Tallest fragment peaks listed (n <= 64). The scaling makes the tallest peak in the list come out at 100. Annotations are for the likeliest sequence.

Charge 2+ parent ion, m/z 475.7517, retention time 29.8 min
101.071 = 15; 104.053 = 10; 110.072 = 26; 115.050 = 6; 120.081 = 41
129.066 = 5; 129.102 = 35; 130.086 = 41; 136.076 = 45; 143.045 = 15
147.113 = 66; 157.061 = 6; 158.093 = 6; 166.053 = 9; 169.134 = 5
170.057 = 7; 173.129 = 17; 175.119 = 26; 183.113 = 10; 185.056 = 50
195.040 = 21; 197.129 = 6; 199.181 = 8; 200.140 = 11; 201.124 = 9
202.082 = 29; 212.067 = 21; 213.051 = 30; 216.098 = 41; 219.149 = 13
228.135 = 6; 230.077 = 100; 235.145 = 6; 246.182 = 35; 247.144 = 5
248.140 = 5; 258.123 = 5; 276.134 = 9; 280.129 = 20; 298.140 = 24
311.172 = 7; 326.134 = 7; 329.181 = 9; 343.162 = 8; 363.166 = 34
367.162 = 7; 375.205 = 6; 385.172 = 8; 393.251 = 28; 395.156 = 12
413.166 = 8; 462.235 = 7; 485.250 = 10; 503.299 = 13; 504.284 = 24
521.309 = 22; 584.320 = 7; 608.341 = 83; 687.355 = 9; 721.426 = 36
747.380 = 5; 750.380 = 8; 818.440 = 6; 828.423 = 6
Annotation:
147.113,y1 +K
246.182,y2 +V
393.251,y3 +F
521.309,y4 +Q
608.341,y5 +S
721.426,y6 +L
230.077,b2 +DN
343.162,b3 +L
129.102,y1-H2O
130.086,y1-NH3
503.299,y4-H2O
504.284,y4-NH3
818.440,y7-NH3
212.067,b2-H2O
213.051,b2-NH3
326.134,b3-NH3
413.166,b4-NH3
202.082,a2
173.129,int LS-CO
183.113,int LS-H2O
200.140,int NL-CO
201.124,int LS
216.098,int SQ
219.149,int FV-CO
228.135,int NL
247.144,int FV
248.140,int QF-CO
276.134,int QF
311.172,int LSQ-H2O
329.181,int LSQ
363.166,int SQF
375.205,int QFV
462.235,int SQFV
101.071,Q immonium
120.081,F immonium
What it could be:
#1 DNLSQFVK	99%
PTMs: none
Molecular formula: C42H67N11O14
Monoisotopic mass: 949.4869 Da
Error: +2.1 ppm
Cleavages seen: 6 of 7
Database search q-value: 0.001
Precursor neutral mass: 949.489 Da
Residues whose order the peaks leave open: D1-N2

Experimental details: The digesting enzyme was trypsin. The mass spectrometer used for acquisition was Q Exactive.